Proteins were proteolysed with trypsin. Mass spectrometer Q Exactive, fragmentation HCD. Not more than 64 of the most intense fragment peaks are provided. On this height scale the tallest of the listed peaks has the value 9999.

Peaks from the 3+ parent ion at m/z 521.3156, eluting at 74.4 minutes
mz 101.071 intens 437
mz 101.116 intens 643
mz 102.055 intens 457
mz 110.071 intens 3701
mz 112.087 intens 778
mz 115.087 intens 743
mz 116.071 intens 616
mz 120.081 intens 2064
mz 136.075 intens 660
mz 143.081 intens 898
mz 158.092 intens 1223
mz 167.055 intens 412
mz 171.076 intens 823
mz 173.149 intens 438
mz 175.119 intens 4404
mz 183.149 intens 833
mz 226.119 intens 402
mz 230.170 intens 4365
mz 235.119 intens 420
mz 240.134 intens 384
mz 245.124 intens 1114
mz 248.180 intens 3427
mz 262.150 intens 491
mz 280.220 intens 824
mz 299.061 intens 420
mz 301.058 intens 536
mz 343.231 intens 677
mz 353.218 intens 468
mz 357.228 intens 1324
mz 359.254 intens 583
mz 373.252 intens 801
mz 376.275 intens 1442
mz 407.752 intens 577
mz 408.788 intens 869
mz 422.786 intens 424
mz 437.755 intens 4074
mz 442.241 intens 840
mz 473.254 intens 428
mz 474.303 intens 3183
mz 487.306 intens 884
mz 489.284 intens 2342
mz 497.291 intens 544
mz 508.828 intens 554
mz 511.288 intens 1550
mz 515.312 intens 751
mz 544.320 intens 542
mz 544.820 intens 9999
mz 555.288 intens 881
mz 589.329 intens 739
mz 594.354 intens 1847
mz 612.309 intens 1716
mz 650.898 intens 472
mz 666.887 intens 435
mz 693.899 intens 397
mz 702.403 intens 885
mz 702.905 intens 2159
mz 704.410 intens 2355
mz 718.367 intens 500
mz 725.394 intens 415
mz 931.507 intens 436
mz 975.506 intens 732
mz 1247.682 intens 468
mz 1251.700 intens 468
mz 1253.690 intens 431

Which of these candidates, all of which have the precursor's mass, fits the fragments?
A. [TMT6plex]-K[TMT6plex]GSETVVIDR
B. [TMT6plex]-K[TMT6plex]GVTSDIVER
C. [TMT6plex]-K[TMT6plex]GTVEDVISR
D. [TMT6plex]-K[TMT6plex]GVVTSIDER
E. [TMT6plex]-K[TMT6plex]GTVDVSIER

Final answer: C, [TMT6plex]-K[TMT6plex]GTVEDVISR. In terms of matched b and y ions, the counts are 3 for A, 4 for B, 12 for C, 2 for D and 5 for E.

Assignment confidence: firm, 99%
What each peak is: imm(E) (102.055), imm(R-NH3) (112.087), y1-NH3 (158.092), y1 (175.119), whole tag (230.170), y2-NH3 (245.124), y2 (262.150), b3²⁺ (373.252), b4²⁺ (422.786), y4 (474.303), b5²⁺ (487.306), parent-H2O³⁺ (515.312), b6²⁺ (544.820), y5 (589.329), b7²⁺ (594.354), b8²⁺ (650.898), y6 (718.367), y9 (975.506)